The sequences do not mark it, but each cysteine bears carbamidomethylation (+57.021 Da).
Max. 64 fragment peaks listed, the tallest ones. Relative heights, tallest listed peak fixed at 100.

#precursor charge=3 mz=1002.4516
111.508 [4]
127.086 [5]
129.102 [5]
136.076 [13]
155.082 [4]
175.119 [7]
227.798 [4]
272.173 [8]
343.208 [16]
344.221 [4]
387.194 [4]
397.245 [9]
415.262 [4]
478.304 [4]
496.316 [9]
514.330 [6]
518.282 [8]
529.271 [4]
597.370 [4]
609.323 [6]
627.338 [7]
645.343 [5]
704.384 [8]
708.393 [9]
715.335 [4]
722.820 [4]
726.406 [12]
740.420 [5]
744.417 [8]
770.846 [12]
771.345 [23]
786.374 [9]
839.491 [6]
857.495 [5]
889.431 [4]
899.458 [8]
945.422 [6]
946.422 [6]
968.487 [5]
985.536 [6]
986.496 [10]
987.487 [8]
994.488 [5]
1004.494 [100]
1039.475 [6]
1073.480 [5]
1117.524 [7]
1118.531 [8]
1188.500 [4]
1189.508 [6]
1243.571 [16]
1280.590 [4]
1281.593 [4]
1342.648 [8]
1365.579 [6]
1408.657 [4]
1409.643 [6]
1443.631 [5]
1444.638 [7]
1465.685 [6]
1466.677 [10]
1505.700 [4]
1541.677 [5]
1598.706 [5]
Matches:
#1 NRDDTLALSMYQGPPSADQGNNMADAPR: 99%
PTMs: none
Theoretical neutral mass: 3004.3403 Da
Mass error: -2.4 ppm
Taxon: Mus musculus
Order not shown by the fragments: N1-L6, P15-A17, G20-M23, A24-D25
Identified fragments:
136.076: imm(Y)
175.119: y1
272.173: y2
343.208: y3
529.271: y5
715.335: b6
770.846: y15++
786.374: b7
899.458: b8
945.422: y9
946.422: y9 isotope
968.487: b9-H2O
986.496: b9
1073.480: y10
1117.524: b10
1118.531: b10 isotope
1188.500: y11
1189.508: y11 isotope
1280.590: b11
1281.593: b11 isotope
1408.657: b12
1443.631: y14
1444.638: y14 isotope
1465.685: b13
1466.677: b13 isotope

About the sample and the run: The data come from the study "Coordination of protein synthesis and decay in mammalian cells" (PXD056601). Sampled organism(s): Mus musculus. Digestion was done with trypsin. Run on Orbitrap Exploris 480, fragmented with HCD.